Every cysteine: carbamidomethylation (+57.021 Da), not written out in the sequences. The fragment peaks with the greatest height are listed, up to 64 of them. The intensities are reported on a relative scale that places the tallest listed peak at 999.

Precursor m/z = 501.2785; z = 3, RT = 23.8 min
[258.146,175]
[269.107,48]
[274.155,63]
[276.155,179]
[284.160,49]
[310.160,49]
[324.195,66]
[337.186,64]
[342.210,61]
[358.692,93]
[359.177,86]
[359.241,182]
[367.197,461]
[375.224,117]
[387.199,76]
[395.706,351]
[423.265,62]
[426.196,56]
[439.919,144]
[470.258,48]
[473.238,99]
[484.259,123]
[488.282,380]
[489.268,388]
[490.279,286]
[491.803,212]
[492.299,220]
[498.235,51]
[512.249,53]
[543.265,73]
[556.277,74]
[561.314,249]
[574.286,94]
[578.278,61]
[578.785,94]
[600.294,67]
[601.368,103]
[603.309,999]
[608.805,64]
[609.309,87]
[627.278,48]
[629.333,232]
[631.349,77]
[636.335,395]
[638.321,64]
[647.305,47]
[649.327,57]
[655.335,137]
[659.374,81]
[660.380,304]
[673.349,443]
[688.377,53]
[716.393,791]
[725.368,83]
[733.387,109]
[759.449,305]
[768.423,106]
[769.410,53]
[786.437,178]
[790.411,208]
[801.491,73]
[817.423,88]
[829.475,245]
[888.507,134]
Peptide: TKNETVILDEIAR
P(correct): 99%
Monoisotopic mass: 1500.8148 Da; Cleavages seen: 7 of 12; Precursor neutral mass: 1500.814 Da
Peaks accounted for: 337.19 = b6++; 342.21 = y3-NH3; 359.24 = y3; 473.24 = b4; 488.28 = y4; 556.28 = b5-H2O; 574.29 = b5; 603.31 = y5; 655.34 = b6-H2O; 673.35 = b6; 716.39 = y6; 768.42 = b7-H2O; 769.41 = b7-NH3; 786.44 = b7; 829.48 = y7

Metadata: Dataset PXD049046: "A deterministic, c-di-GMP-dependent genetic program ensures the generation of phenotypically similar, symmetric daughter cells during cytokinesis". Source organism: Myxococcus xanthus. Cleaved with trypsin. Setup: Orbitrap Exploris 480, HCD.